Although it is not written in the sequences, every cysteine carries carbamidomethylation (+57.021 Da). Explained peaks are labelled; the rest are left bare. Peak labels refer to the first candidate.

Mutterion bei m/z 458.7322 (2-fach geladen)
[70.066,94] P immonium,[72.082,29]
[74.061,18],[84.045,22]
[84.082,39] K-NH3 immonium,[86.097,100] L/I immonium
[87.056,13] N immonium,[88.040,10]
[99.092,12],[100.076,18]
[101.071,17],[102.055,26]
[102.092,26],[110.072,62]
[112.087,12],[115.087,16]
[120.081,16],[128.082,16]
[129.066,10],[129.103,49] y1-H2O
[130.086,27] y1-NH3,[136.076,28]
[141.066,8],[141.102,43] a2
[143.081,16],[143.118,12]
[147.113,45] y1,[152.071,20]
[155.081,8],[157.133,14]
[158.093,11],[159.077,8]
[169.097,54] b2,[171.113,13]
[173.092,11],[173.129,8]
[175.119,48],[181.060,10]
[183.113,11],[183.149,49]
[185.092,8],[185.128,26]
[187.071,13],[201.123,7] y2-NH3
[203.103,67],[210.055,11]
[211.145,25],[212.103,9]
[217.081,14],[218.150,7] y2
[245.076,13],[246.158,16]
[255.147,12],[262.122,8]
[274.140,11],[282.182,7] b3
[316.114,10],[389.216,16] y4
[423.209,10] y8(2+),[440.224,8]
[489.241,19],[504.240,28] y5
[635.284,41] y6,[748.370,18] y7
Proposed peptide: APIMN(+0.98)GNAK
Confidence in the match: 99%
Mods: deamidation on N5 | Calculated monoisotopic mass: 915.4484 Da | Mass error: +1.6 ppm | Matched intensity: 41% | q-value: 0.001 | Observed mass: 915.450 Da | Order not shown by the fragments: G6-N7

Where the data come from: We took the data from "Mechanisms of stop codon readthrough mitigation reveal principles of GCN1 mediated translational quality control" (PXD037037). Species listed for the study: Caenorhabditis elegans and Homo sapiens. Digested with trypsin. Recorded with HCD fragmentation (instrument: Q Exactive HF).